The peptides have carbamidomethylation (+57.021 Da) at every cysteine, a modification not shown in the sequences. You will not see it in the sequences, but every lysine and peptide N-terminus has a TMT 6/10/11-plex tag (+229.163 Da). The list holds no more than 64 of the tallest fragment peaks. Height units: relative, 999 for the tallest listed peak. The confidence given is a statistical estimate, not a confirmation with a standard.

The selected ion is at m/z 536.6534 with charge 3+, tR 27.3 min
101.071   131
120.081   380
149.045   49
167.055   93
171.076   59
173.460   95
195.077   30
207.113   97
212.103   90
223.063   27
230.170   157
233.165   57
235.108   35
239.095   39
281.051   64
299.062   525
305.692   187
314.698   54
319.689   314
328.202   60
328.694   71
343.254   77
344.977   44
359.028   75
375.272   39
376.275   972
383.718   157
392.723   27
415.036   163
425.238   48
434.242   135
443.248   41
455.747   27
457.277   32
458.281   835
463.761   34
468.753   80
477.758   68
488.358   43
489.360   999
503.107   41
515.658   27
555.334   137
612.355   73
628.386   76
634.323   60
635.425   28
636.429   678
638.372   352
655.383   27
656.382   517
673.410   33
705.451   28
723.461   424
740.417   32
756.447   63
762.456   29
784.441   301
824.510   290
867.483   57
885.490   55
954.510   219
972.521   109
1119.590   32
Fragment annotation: y1 at 376.275, y2 at 489.360, y3 at 636.429, y4 at 723.461, y5 at 824.510, b1 at 343.254, b2 at 458.281, b3 at 555.334, b4 at 656.382, b5 at 784.441, b6 at 885.490, b7 at 972.521, b8 at 1119.590, y4-H2O at 705.451, b4-H2O at 638.372, b6-H2O at 867.483, b7-H2O at 954.510, a4 at 628.386, a5 at 756.447, internal SF-CO at 207.113, internal SF at 235.108, Q immonium at 101.071, F immonium at 120.081, tag ion at 230.170
Ranked matches:
  LDPTQTSFLK - secure, 99%
Elemental formula: C68[13C]8H124N14[15N]2O21 | Calculated monoisotopic mass: 1606.9336 Da | Precursor mass error: +3.0 ppm | Matched intensity: 69% | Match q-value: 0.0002 | From protein: Protein NDRG2 (NDRG2, Q9UN36) | Residues: 278-287 | Organism: Homo sapiens

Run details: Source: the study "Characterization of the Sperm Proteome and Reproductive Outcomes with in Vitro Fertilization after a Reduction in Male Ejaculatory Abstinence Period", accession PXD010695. This one is from Homo sapiens. Sample conditions: material: sperm from semen; clinical group: normal. Enzymatic digestion was performed using trypsin. Fragmentation: HCD; instrument: Orbitrap Fusion.